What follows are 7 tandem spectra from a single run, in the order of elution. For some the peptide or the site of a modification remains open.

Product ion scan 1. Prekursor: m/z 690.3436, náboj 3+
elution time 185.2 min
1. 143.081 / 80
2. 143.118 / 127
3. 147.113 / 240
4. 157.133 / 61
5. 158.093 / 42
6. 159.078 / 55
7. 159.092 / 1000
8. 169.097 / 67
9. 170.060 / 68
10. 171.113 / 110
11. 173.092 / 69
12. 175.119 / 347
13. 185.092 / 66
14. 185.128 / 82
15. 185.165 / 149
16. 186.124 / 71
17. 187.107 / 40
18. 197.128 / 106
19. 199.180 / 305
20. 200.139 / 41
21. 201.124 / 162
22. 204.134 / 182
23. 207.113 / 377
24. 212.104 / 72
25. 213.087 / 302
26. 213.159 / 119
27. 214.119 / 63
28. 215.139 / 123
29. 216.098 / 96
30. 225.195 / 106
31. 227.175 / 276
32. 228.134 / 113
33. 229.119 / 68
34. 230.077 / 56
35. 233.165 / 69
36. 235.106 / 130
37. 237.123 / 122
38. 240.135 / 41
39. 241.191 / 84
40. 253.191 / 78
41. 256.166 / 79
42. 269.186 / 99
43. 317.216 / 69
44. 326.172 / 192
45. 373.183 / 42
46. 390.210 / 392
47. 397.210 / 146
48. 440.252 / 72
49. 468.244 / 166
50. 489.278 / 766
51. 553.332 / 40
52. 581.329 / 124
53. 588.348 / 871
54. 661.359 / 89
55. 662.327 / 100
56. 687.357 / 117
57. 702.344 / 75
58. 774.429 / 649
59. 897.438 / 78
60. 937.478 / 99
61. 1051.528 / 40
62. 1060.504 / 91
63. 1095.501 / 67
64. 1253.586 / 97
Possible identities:
* AYPDLAALSDNYWVVTNR isolated at M+1, 99%
Backbone bonds with an ion: 10 of 17
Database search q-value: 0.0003
Peak labels:
1. 143.081 / 80 <AA internal>
2. 143.118 / 127 <n/a>
3. 147.113 / 240 <n/a>
4. 157.133 / 61 <LA-CO internal>
5. 158.093 / 42 <y1-NH3>
6. 159.078 / 55 <n/a>
7. 159.092 / 1000 <W immonium>
8. 169.097 / 67 <n/a>
9. 170.060 / 68 <n/a>
10. 171.113 / 110 <n/a>
11. 173.092 / 69 <n/a>
12. 175.119 / 347 <y1>
13. 185.092 / 66 <PD-CO internal>
14. 185.128 / 82 <LA internal>
15. 185.165 / 149 <n/a>
16. 186.124 / 71 <n/a>
17. 187.107 / 40 <n/a>
18. 197.128 / 106 <n/a>
19. 199.180 / 305 <n/a>
20. 200.139 / 41 <n/a>
21. 201.124 / 162 <LS internal>
22. 204.134 / 182 <n/a>
23. 207.113 / 377 <a2>
24. 212.104 / 72 <n/a>
25. 213.087 / 302 <PD internal>
26. 213.159 / 119 <n/a>
27. 214.119 / 63 <n/a>
28. 215.139 / 123 <n/a>
29. 216.098 / 96 <TN internal>
30. 225.195 / 106 <n/a>
31. 227.175 / 276 <n/a>
32. 228.134 / 113 <n/a>
33. 229.119 / 68 <DL internal>
34. 230.077 / 56 <DN internal>
35. 233.165 / 69 <n/a>
36. 235.106 / 130 <b2>
37. 237.123 / 122 <n/a>
38. 240.135 / 41 <n/a>
39. 241.191 / 84 <n/a>
40. 253.191 / 78 <n/a>
41. 256.166 / 79 <LAA internal>
42. 269.186 / 99 <n/a>
43. 317.216 / 69 <n/a>
44. 326.172 / 192 <PDL internal>
45. 373.183 / 42 <y3-NH3>
46. 390.210 / 392 <y3>
47. 397.210 / 146 <PDLA internal>
48. 440.252 / 72 <n/a>
49. 468.244 / 166 <PDLAA internal>
50. 489.278 / 766 <y4>
51. 553.332 / 40 <n/a>
52. 581.329 / 124 <PDLAAL internal>
53. 588.348 / 871 <y5>
54. 661.359 / 89 <n/a>
55. 662.327 / 100 <n/a>
56. 687.357 / 117 <n/a>
57. 702.344 / 75 <b7>
58. 774.429 / 649 <y6>
59. 897.438 / 78 <n/a>
60. 937.478 / 99 <y7>
61. 1051.528 / 40 <y8>
62. 1060.504 / 91 <n/a>
63. 1095.501 / 67 <n/a>
64. 1253.586 / 97 <y10>

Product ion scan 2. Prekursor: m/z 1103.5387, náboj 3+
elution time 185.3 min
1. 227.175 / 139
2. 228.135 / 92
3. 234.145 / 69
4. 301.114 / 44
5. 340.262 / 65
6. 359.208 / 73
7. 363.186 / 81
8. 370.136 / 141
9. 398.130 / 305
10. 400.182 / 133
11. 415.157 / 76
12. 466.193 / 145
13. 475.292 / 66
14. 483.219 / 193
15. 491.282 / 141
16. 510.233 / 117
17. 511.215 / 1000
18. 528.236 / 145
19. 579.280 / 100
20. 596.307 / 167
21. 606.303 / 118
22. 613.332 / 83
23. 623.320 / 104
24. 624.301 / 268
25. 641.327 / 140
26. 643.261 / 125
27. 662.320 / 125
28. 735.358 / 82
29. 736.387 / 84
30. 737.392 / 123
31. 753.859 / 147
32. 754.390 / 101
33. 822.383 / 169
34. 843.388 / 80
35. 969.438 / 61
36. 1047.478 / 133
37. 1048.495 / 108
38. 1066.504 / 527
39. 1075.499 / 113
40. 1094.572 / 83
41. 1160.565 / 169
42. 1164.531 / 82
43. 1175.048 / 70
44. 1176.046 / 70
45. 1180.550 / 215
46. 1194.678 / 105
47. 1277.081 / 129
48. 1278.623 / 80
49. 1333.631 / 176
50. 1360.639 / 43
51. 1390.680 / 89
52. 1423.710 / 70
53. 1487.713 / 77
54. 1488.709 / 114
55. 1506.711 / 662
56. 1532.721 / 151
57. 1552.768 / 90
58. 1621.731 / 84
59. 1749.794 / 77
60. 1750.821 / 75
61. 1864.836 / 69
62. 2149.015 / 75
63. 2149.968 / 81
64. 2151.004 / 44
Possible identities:
* QGDNLILGFSIGGGIDQDPTQNPFSEDKTDK isolated at M+2, 99%
Backbone bonds with an ion: 17 of 30
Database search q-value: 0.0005
Peak labels:
1. 227.175 / 139 <LI internal>
2. 228.135 / 92 <NL internal>
3. 234.145 / 69 <n/a>
4. 301.114 / 44 <b3>
5. 340.262 / 65 <n/a>
6. 359.208 / 73 <n/a>
7. 363.186 / 81 <y3>
8. 370.136 / 141 <n/a>
9. 398.130 / 305 <b4-NH3>
10. 400.182 / 133 <GDNL internal>
11. 415.157 / 76 <b4>
12. 466.193 / 145 <n/a>
13. 475.292 / 66 <n/a>
14. 483.219 / 193 <n/a>
15. 491.282 / 141 <y4>
16. 510.233 / 117 <b5-H2O>
17. 511.215 / 1000 <b5-NH3>
18. 528.236 / 145 <b5>
19. 579.280 / 100 <n/a>
20. 596.307 / 167 <n/a>
21. 606.303 / 118 <y5>
22. 613.332 / 83 <a6>
23. 623.320 / 104 <b6-H2O>
24. 624.301 / 268 <b6-NH3>
25. 641.327 / 140 <b6>
26. 643.261 / 125 <n/a>
27. 662.320 / 125 <n/a>
28. 735.358 / 82 <y6>
29. 736.387 / 84 <n/a>
30. 737.392 / 123 <b7-NH3>
31. 753.859 / 147 <y13++>
32. 754.390 / 101 <n/a>
33. 822.383 / 169 <y7>
34. 843.388 / 80 <n/a>
35. 969.438 / 61 <n/a>
36. 1047.478 / 133 <n/a>
37. 1048.495 / 108 <y9-H2O>
38. 1066.504 / 527 <y9>
39. 1075.499 / 113 <n/a>
40. 1094.572 / 83 <n/a>
41. 1160.565 / 169 <n/a>
42. 1164.531 / 82 <n/a>
43. 1175.048 / 70 <y22++>
44. 1176.046 / 70 <n/a>
45. 1180.550 / 215 <y10>
46. 1194.678 / 105 <n/a>
47. 1277.081 / 129 <y24++>
48. 1278.623 / 80 <n/a>
49. 1333.631 / 176 <y25++>
50. 1360.639 / 43 <n/a>
51. 1390.680 / 89 <n/a>
52. 1423.710 / 70 <n/a>
53. 1487.713 / 77 <n/a>
54. 1488.709 / 114 <y13-H2O>
55. 1506.711 / 662 <y13>
56. 1532.721 / 151 <n/a>
57. 1552.768 / 90 <n/a>
58. 1621.731 / 84 <y14>
59. 1749.794 / 77 <y15>
60. 1750.821 / 75 <n/a>
61. 1864.836 / 69 <y16>
62. 2149.015 / 75 <n/a>
63. 2149.968 / 81 <n/a>
64. 2151.004 / 44 <n/a>

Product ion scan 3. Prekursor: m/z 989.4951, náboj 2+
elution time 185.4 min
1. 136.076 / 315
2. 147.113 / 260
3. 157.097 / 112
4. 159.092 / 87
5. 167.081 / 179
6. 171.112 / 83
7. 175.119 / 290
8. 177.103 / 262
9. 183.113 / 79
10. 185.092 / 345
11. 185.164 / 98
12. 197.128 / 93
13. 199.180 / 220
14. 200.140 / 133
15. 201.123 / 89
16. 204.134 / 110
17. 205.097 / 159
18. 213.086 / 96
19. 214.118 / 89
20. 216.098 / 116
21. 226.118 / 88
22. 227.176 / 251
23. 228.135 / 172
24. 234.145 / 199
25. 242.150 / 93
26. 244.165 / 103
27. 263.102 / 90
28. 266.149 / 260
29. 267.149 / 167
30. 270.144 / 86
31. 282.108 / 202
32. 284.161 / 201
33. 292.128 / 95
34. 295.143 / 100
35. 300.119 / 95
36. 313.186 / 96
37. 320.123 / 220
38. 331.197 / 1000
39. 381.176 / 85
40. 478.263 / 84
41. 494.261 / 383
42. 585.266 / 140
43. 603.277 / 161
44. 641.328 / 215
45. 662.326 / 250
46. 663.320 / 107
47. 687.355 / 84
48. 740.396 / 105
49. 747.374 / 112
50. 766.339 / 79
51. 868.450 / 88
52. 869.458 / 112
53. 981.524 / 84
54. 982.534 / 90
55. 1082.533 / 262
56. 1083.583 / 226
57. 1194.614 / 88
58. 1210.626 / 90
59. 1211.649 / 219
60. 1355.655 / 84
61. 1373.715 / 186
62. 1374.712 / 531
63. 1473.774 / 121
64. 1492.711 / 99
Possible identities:
* GFDPSVYQTIQVFYPSK isolated at M+2, 95%
Backbone bonds with an ion: 12 of 16
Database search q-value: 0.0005
Peak labels:
1. 136.076 / 315 <Y immonium>
2. 147.113 / 260 <y1>
3. 157.097 / 112 <n/a>
4. 159.092 / 87 <n/a>
5. 167.081 / 179 <n/a>
6. 171.112 / 83 <n/a>
7. 175.119 / 290 <n/a>
8. 177.103 / 262 <a2>
9. 183.113 / 79 <n/a>
10. 185.092 / 345 <n/a>
11. 185.164 / 98 <n/a>
12. 197.128 / 93 <n/a>
13. 199.180 / 220 <n/a>
14. 200.140 / 133 <n/a>
15. 201.123 / 89 <n/a>
16. 204.134 / 110 <n/a>
17. 205.097 / 159 <b2>
18. 213.086 / 96 <n/a>
19. 214.118 / 89 <n/a>
20. 216.098 / 116 <n/a>
21. 226.118 / 88 <n/a>
22. 227.176 / 251 <n/a>
23. 228.135 / 172 <n/a>
24. 234.145 / 199 <y2>
25. 242.150 / 93 <n/a>
26. 244.165 / 103 <n/a>
27. 263.102 / 90 <n/a>
28. 266.149 / 260 <PSV-H2O internal>
29. 267.149 / 167 <n/a>
30. 270.144 / 86 <n/a>
31. 282.108 / 202 <DPS-H2O internal>
32. 284.161 / 201 <PSV internal>
33. 292.128 / 95 <a3>
34. 295.143 / 100 <n/a>
35. 300.119 / 95 <DPS internal>
36. 313.186 / 96 <y3-H2O>
37. 320.123 / 220 <b3>
38. 331.197 / 1000 <y3>
39. 381.176 / 85 <n/a>
40. 478.263 / 84 <n/a>
41. 494.261 / 383 <y4>
42. 585.266 / 140 <b6-H2O>
43. 603.277 / 161 <b6>
44. 641.328 / 215 <y5>
45. 662.326 / 250 <n/a>
46. 663.320 / 107 <n/a>
47. 687.355 / 84 <y11++>
48. 740.396 / 105 <y6>
49. 747.374 / 112 <n/a>
50. 766.339 / 79 <b7>
51. 868.450 / 88 <y7>
52. 869.458 / 112 <y7 iso1>
53. 981.524 / 84 <y8>
54. 982.534 / 90 <y8 iso1>
55. 1082.533 / 262 <n/a>
56. 1083.583 / 226 <n/a>
57. 1194.614 / 88 <n/a>
58. 1210.626 / 90 <y10>
59. 1211.649 / 219 <n/a>
60. 1355.655 / 84 <n/a>
61. 1373.715 / 186 <y11>
62. 1374.712 / 531 <y11 iso1>
63. 1473.774 / 121 <n/a>
64. 1492.711 / 99 <n/a>

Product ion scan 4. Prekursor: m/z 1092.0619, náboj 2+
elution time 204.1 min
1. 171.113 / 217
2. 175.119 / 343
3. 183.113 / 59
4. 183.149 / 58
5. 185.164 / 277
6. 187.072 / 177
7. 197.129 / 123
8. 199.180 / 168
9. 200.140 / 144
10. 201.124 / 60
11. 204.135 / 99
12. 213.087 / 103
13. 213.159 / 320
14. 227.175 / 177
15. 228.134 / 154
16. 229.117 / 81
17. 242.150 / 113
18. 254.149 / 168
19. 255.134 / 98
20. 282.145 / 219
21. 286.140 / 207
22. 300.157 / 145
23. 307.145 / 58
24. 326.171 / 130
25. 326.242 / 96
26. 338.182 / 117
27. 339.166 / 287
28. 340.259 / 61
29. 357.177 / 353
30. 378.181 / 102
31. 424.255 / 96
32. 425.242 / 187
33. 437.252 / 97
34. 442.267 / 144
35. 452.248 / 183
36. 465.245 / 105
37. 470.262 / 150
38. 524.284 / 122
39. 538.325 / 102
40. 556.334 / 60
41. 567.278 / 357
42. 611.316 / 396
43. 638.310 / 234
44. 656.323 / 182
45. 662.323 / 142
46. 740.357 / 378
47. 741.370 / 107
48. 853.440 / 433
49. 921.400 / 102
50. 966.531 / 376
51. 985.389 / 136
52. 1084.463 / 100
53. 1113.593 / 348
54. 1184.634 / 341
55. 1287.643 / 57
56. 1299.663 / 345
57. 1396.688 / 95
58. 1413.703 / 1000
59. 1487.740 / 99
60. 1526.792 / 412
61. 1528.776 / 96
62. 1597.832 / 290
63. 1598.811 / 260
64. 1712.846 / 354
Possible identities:
* EGIGLDAINDAFLLESSVYR isolated at M+1, 99%
Backbone bonds with an ion: 18 of 19
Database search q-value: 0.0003
Peak labels:
1. 171.113 / 217 <GI internal>
2. 175.119 / 343 <y1>
3. 183.113 / 59 <n/a>
4. 183.149 / 58 <n/a>
5. 185.164 / 277 <n/a>
6. 187.072 / 177 <b2>
7. 197.129 / 123 <n/a>
8. 199.180 / 168 <LL-CO internal>
9. 200.140 / 144 <IN-CO internal>
10. 201.124 / 60 <LD-CO internal>
11. 204.135 / 99 <n/a>
12. 213.087 / 103 <n/a>
13. 213.159 / 320 <n/a>
14. 227.175 / 177 <LL internal>
15. 228.134 / 154 <IN internal>
16. 229.117 / 81 <LD internal>
17. 242.150 / 113 <n/a>
18. 254.149 / 168 <n/a>
19. 255.134 / 98 <n/a>
20. 282.145 / 219 <b3-H2O>
21. 286.140 / 207 <GLD internal>
22. 300.157 / 145 <b3>
23. 307.145 / 58 <n/a>
24. 326.171 / 130 <n/a>
25. 326.242 / 96 <n/a>
26. 338.182 / 117 <y2>
27. 339.166 / 287 <b4-H2O>
28. 340.259 / 61 <n/a>
29. 357.177 / 353 <b4>
30. 378.181 / 102 <n/a>
31. 424.255 / 96 <n/a>
32. 425.242 / 187 <n/a>
33. 437.252 / 97 <y3>
34. 442.267 / 144 <a5>
35. 452.248 / 183 <b5-H2O>
36. 465.245 / 105 <n/a>
37. 470.262 / 150 <b5>
38. 524.284 / 122 <y4>
39. 538.325 / 102 <n/a>
40. 556.334 / 60 <n/a>
41. 567.278 / 357 <b6-H2O>
42. 611.316 / 396 <y5>
43. 638.310 / 234 <b7-H2O>
44. 656.323 / 182 <b7>
45. 662.323 / 142 <n/a>
46. 740.357 / 378 <y6>
47. 741.370 / 107 <n/a>
48. 853.440 / 433 <y7>
49. 921.400 / 102 <n/a>
50. 966.531 / 376 <y8>
51. 985.389 / 136 <n/a>
52. 1084.463 / 100 <n/a>
53. 1113.593 / 348 <y9>
54. 1184.634 / 341 <y10>
55. 1287.643 / 57 <n/a>
56. 1299.663 / 345 <y11>
57. 1396.688 / 95 <y12-NH3>
58. 1413.703 / 1000 <y12>
59. 1487.740 / 99 <n/a>
60. 1526.792 / 412 <y13>
61. 1528.776 / 96 <n/a>
62. 1597.832 / 290 <y14>
63. 1598.811 / 260 <n/a>
64. 1712.846 / 354 <y15>

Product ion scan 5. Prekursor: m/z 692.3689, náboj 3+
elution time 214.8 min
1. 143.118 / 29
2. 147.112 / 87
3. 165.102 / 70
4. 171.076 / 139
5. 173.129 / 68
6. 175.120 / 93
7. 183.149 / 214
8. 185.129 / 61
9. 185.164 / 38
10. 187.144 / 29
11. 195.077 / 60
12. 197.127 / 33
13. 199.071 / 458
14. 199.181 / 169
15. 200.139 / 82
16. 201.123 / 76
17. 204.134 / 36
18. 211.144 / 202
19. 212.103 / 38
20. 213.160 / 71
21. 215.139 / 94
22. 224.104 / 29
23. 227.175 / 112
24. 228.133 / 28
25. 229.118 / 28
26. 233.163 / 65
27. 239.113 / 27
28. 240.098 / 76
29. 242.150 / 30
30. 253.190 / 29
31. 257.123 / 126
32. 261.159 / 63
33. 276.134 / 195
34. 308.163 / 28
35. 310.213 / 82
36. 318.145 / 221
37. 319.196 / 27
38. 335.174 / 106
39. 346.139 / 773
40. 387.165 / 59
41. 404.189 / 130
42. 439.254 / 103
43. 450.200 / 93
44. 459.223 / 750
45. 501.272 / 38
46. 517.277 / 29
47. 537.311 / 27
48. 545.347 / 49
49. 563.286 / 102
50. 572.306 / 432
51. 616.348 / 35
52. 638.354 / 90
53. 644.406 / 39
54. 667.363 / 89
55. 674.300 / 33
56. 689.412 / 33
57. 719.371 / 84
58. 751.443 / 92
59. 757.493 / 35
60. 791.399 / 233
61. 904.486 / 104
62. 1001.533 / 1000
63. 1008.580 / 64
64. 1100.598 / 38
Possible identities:
* [Delta:H(2)C(2)]-DGFLLFQQVPLVEIDGMK, 90%
Backbone bonds with an ion: 13 of 17
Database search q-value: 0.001
Peak labels:
1. 143.118 / 29 <n/a>
2. 147.112 / 87 <y1>
3. 165.102 / 70 <n/a>
4. 171.076 / 139 <a2>
5. 173.129 / 68 <n/a>
6. 175.120 / 93 <n/a>
7. 183.149 / 214 <PL-CO internal>
8. 185.129 / 61 <n/a>
9. 185.164 / 38 <LV-CO internal>
10. 187.144 / 29 <n/a>
11. 195.077 / 60 <n/a>
12. 197.127 / 33 <VP internal>
13. 199.071 / 458 <b2>
14. 199.181 / 169 <LL-CO internal>
15. 200.139 / 82 <QV-CO internal>
16. 201.123 / 76 <VE-CO internal>
17. 204.134 / 36 <n/a>
18. 211.144 / 202 <PL internal>
19. 212.103 / 38 <n/a>
20. 213.160 / 71 <LV internal>
21. 215.139 / 94 <n/a>
22. 224.104 / 29 <n/a>
23. 227.175 / 112 <LL internal>
24. 228.133 / 28 <QV internal>
25. 229.118 / 28 <VE internal>
26. 233.163 / 65 <FL-CO internal>
27. 239.113 / 27 <n/a>
28. 240.098 / 76 <n/a>
29. 242.150 / 30 <n/a>
30. 253.190 / 29 <n/a>
31. 257.123 / 126 <QQ internal>
32. 261.159 / 63 <FL internal>
33. 276.134 / 195 <FQ internal>
34. 308.163 / 28 <n/a>
35. 310.213 / 82 <VPL internal>
36. 318.145 / 221 <a3>
37. 319.196 / 27 <n/a>
38. 335.174 / 106 <y3>
39. 346.139 / 773 <b3>
40. 387.165 / 59 <n/a>
41. 404.189 / 130 <n/a>
42. 439.254 / 103 <PLVE internal>
43. 450.200 / 93 <y4>
44. 459.223 / 750 <b4>
45. 501.272 / 38 <y9++>
46. 517.277 / 29 <LFQQ internal>
47. 537.311 / 27 <n/a>
48. 545.347 / 49 <n/a>
49. 563.286 / 102 <y5>
50. 572.306 / 432 <b5>
51. 616.348 / 35 <n/a>
52. 638.354 / 90 <n/a>
53. 644.406 / 39 <n/a>
54. 667.363 / 89 <PLVEID internal>
55. 674.300 / 33 <n/a>
56. 689.412 / 33 <n/a>
57. 719.371 / 84 <b6>
58. 751.443 / 92 <n/a>
59. 757.493 / 35 <n/a>
60. 791.399 / 233 <y7>
61. 904.486 / 104 <y8>
62. 1001.533 / 1000 <y9>
63. 1008.580 / 64 <n/a>
64. 1100.598 / 38 <y10>

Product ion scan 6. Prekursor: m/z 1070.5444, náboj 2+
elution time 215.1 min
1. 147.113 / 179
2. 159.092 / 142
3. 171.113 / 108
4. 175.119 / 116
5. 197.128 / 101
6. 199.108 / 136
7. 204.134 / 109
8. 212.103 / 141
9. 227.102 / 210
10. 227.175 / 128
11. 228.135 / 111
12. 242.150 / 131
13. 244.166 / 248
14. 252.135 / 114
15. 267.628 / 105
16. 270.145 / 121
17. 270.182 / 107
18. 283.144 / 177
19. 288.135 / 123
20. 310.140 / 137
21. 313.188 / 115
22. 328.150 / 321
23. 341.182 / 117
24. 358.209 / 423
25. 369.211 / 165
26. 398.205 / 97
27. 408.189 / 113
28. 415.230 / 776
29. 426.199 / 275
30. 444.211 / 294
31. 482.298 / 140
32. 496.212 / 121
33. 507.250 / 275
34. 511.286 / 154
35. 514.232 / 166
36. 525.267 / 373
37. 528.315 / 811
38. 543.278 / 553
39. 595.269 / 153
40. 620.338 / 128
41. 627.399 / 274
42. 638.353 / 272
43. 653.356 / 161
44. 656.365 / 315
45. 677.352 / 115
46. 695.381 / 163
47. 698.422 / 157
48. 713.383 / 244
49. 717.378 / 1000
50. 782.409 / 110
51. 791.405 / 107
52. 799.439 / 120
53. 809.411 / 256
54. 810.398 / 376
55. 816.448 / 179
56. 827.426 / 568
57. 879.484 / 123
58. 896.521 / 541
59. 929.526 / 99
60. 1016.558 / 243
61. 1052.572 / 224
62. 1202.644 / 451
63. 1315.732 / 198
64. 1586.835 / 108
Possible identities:
* YFPETWIWSLVPISSEGK isolated at M+1, 99%
Backbone bonds with an ion: 10 of 17
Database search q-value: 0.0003
Peak labels:
1. 147.113 / 179 <y1>
2. 159.092 / 142 <W immonium>
3. 171.113 / 108 <n/a>
4. 175.119 / 116 <n/a>
5. 197.128 / 101 <n/a>
6. 199.108 / 136 <n/a>
7. 204.134 / 109 <y2>
8. 212.103 / 141 <n/a>
9. 227.102 / 210 <n/a>
10. 227.175 / 128 <n/a>
11. 228.135 / 111 <n/a>
12. 242.150 / 131 <n/a>
13. 244.166 / 248 <n/a>
14. 252.135 / 114 <n/a>
15. 267.628 / 105 <n/a>
16. 270.145 / 121 <n/a>
17. 270.182 / 107 <n/a>
18. 283.144 / 177 <a2>
19. 288.135 / 123 <n/a>
20. 310.140 / 137 <PET-H2O internal>
21. 313.188 / 115 <n/a>
22. 328.150 / 321 <PET internal>
23. 341.182 / 117 <n/a>
24. 358.209 / 423 <n/a>
25. 369.211 / 165 <n/a>
26. 398.205 / 97 <n/a>
27. 408.189 / 113 <b3>
28. 415.230 / 776 <n/a>
29. 426.199 / 275 <n/a>
30. 444.211 / 294 <n/a>
31. 482.298 / 140 <n/a>
32. 496.212 / 121 <n/a>
33. 507.250 / 275 <y5>
34. 511.286 / 154 <n/a>
35. 514.232 / 166 <PETW internal>
36. 525.267 / 373 <n/a>
37. 528.315 / 811 <n/a>
38. 543.278 / 553 <n/a>
39. 595.269 / 153 <n/a>
40. 620.338 / 128 <n/a>
41. 627.399 / 274 <n/a>
42. 638.353 / 272 <n/a>
43. 653.356 / 161 <n/a>
44. 656.365 / 315 <n/a>
45. 677.352 / 115 <n/a>
46. 695.381 / 163 <n/a>
47. 698.422 / 157 <n/a>
48. 713.383 / 244 <n/a>
49. 717.378 / 1000 <y7>
50. 782.409 / 110 <n/a>
51. 791.405 / 107 <n/a>
52. 799.439 / 120 <n/a>
53. 809.411 / 256 <n/a>
54. 810.398 / 376 <n/a>
55. 816.448 / 179 <y8>
56. 827.426 / 568 <n/a>
57. 879.484 / 123 <n/a>
58. 896.521 / 541 <n/a>
59. 929.526 / 99 <y9>
60. 1016.558 / 243 <y10>
61. 1052.572 / 224 <n/a>
62. 1202.644 / 451 <y11>
63. 1315.732 / 198 <y12>
64. 1586.835 / 108 <n/a>

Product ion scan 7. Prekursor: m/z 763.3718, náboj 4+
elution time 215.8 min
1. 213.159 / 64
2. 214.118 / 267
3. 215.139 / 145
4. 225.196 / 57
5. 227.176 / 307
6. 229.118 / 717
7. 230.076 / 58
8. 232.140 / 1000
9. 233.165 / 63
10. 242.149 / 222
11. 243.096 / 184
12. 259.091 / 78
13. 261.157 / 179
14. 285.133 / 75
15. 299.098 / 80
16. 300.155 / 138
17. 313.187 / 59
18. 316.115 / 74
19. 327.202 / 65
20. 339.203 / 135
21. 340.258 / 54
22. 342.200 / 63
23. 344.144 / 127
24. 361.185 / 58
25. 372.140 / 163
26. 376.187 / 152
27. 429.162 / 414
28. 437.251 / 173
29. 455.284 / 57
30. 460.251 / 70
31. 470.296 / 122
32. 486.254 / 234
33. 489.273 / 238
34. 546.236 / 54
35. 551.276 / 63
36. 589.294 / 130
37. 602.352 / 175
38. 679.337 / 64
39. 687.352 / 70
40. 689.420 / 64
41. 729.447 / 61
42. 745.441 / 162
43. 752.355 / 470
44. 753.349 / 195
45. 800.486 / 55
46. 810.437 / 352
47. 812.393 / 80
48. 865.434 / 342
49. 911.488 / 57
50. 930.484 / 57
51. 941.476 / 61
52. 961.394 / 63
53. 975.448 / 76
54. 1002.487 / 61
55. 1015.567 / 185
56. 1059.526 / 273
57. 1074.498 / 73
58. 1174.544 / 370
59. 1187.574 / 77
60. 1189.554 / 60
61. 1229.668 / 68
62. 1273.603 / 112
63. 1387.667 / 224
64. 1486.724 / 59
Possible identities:
* VEDN[Deamidated]SVNFHFILFVNVDGHLYELDGR isolated at M+1, 45%
* VEDNSVN[Deamidated]FHFILFVNVDGHLYELDGR isolated at M+1, 40%
* VEDNSVNFHFILFVNVDGHLYELDGR isolated at M+2, 5%
Deamidation and a 13C precursor both add about 1 Da.
Peak labels for the first candidate:
1. 213.159 / 64 <n/a>
2. 214.118 / 267 <n/a>
3. 215.139 / 145 <n/a>
4. 225.196 / 57 <n/a>
5. 227.176 / 307 <n/a>
6. 229.118 / 717 <b2>
7. 230.076 / 58 <n/a>
8. 232.140 / 1000 <y2>
9. 233.165 / 63 <n/a>
10. 242.149 / 222 <n/a>
11. 243.096 / 184 <n/a>
12. 259.091 / 78 <n/a>
13. 261.157 / 179 <n/a>
14. 285.133 / 75 <n/a>
15. 299.098 / 80 <n/a>
16. 300.155 / 138 <n/a>
17. 313.187 / 59 <VNV internal>
18. 316.115 / 74 <n/a>
19. 327.202 / 65 <n/a>
20. 339.203 / 135 <n/a>
21. 340.258 / 54 <n/a>
22. 342.200 / 63 <n/a>
23. 344.144 / 127 <b3>
24. 361.185 / 58 <VNF internal>
25. 372.140 / 163 <n/a>
26. 376.187 / 152 <n/a>
27. 429.162 / 414 <n/a>
28. 437.251 / 173 <n/a>
29. 455.284 / 57 <n/a>
30. 460.251 / 70 <y4>
31. 470.296 / 122 <n/a>
32. 486.254 / 234 <n/a>
33. 489.273 / 238 <n/a>
34. 546.236 / 54 <n/a>
35. 551.276 / 63 <n/a>
36. 589.294 / 130 <y5>
37. 602.352 / 175 <n/a>
38. 679.337 / 64 <n/a>
39. 687.352 / 70 <n/a>
40. 689.420 / 64 <n/a>
41. 729.447 / 61 <n/a>
42. 745.441 / 162 <n/a>
43. 752.355 / 470 <y6>
44. 753.349 / 195 <n/a>
45. 800.486 / 55 <n/a>
46. 810.437 / 352 <n/a>
47. 812.393 / 80 <n/a>
48. 865.434 / 342 <y7>
49. 911.488 / 57 <n/a>
50. 930.484 / 57 <y16++>
51. 941.476 / 61 <n/a>
52. 961.394 / 63 <n/a>
53. 975.448 / 76 <n/a>
54. 1002.487 / 61 <y8>
55. 1015.567 / 185 <n/a>
56. 1059.526 / 273 <y9>
57. 1074.498 / 73 <n/a>
58. 1174.544 / 370 <y10>
59. 1187.574 / 77 <n/a>
60. 1189.554 / 60 <n/a>
61. 1229.668 / 68 <n/a>
62. 1273.603 / 112 <y11>
63. 1387.667 / 224 <y12>
64. 1486.724 / 59 <y13>

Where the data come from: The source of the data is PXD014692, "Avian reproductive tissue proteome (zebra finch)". The sample was taken from Taeniopygia guttata. Gonads dounced in RIPA buffer, 150 µg protein run on NuPAGE gel, 4 molecular-weight fractions per sample, in-gel trypsin digestion, StageTip desalting; EASY-nLC 1200 C18 215-min gradient, Q Exactive HF Top20 DDA, MaxQuant LFQ. Experimental condition: run type: fraction series; extract: RIPA buffer protein extract, SDS-PAGE in-gel tryptic digest. Proteins were digested with trypsin. MS2 fragmentation method: HCD.